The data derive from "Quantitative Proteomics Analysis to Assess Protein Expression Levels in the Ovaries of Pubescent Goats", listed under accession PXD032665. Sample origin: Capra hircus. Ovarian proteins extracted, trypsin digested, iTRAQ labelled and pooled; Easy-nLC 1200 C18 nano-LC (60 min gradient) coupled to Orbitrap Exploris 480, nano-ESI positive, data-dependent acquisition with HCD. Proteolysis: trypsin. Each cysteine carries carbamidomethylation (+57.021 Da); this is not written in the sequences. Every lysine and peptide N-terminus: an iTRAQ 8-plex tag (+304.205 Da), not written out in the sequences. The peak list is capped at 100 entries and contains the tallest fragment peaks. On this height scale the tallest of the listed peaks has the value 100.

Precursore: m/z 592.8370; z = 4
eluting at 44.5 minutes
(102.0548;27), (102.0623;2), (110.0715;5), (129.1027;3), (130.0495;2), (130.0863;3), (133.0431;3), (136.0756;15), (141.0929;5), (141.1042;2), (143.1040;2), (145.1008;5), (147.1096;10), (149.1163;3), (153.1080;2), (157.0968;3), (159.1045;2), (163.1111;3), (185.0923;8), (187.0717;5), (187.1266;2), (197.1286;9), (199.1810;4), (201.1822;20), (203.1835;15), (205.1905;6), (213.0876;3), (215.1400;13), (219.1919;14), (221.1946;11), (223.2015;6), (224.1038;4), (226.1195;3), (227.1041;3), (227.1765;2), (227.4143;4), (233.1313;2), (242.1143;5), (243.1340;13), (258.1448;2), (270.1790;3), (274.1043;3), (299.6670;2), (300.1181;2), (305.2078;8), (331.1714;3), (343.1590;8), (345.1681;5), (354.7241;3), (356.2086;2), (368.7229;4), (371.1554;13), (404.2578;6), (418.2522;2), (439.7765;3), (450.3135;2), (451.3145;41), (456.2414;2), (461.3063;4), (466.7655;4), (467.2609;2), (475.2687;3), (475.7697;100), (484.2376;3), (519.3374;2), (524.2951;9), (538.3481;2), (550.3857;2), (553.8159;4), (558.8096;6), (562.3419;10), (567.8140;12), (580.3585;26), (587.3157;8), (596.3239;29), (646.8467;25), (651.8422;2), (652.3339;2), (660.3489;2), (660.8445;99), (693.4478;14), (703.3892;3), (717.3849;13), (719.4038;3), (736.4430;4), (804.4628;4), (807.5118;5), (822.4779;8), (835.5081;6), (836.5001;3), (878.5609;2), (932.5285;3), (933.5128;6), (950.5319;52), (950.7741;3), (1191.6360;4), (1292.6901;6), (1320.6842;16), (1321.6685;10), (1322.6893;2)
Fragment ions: 451.3145 is y(1), 580.3585 is y(2), 693.4478 is y(3), 822.4779 is y(4), 461.3063 is b(1), 736.4430 is b(3), 368.7229 is b(3)++, 835.5081 is b(4), 418.2522 is b(4)++, 950.5319 is b(5), 475.7697 is b(5)++, 524.2951 is b(6)++, 567.8140 is b(7)++, 1191.6360 is b(8), 596.3239 is b(8)++, 1320.6842 is b(9), 660.8445 is b(9)++, 717.3849 is b(10)++, 562.3419 is y(2)-H2O, 804.4628 is y(4)-H2O, 719.4038 is b(3)-NH3, 932.5285 is b(5)-H2O, 933.5128 is b(5)-NH3, 466.7655 is b(5)-H2O++, 467.2609 is b(5)-NH3++, 558.8096 is b(7)-H2O++, 587.3157 is b(8)-H2O++, 651.8422 is b(9)-H2O++, 652.3339 is b(9)-NH3++, 807.5118 is a(4), 1292.6901 is a(9), 157.0968 is internal PS-CO, 185.0923 is internal PS, 187.0717 is internal GE, 199.1810 is internal II-CO, 213.0876 is internal DP, 215.1400 is internal EI-CO, 224.1038 is internal PSG-H2O, 227.1765 is internal II, 242.1143 is internal PSG, 243.1340 is internal EI, 274.1043 is internal SGE, 300.1181 is internal DPS, 343.1590 is internal QVD, 371.1554 is internal PSGE, 484.2376 is internal PSGEI, 102.0548 is imm(E)
Possible identities: {"RFQVDPSGEIIELEK": "99%"}
PTMs: only the fixed ones; Elemental formula: C92[13C]14H174N26[15N]2O32; Monoisotopic mass: 2367.3259 Da; Matched intensity: 69%; Bonds covered: 13 of 14; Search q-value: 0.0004; Taxon: Capra hircus; Measured neutral mass: 2367.319 Da; Order not fixed by the main ion series: F2-Q3